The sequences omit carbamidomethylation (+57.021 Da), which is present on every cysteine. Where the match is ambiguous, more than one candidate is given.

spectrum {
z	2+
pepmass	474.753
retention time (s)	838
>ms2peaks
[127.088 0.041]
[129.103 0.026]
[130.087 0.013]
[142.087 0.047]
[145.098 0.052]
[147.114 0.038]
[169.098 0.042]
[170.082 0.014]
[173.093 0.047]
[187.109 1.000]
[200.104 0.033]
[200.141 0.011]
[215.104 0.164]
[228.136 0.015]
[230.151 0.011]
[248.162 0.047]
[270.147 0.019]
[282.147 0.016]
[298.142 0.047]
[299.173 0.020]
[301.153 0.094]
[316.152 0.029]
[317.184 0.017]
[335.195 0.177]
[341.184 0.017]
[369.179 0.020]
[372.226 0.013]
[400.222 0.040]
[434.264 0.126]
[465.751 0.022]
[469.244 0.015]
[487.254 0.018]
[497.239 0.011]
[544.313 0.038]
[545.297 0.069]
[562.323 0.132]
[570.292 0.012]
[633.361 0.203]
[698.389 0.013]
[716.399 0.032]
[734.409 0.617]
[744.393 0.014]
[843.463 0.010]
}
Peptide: DVTAQVSTK [0.99]
Elemental formula: C39H69N11O16
Protein match: S-layer protein (KsCSTR_09970, A0A6G7GLF5)
Protein positions: 1126-1134
Taxon: Kuenenia stuttgartiensis
Interpreted peaks: 129.103: y1-18, 130.087: y1-17, 145.098: int(TA-28), 147.114: y1, 173.093: int(TA), 187.109: a2, 200.104: int(AQ), 200.141: int(QV-28), 215.104: b2, 228.136: int(QV), 230.151: y2-18, 248.162: y2, 298.142: b3-18, 299.173: int(AQV), 301.153: int(TAQ), 316.152: b3, 317.184: y6^2, 335.195: y3, 369.179: b4-18, 400.222: int(VTAQ), 434.264: y4, 465.751: precursor-18^2, 497.239: b5-18, 544.313: y5-18, 545.297: y5-17, 562.323: y5, 633.361: y6, 716.399: y7-18, 734.409: y7

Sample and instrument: Origin (species): Candidatus Kuenenia stuttgartensis. Conditions of this sample: run type: fraction series; strain: CSTR1; material: cell extract; extract: size exclusion fraction F3 (0.5 mL); fraction: F3. Enzyme: trypsin. Data were collected with HCD fragmentation on Orbitrap Fusion.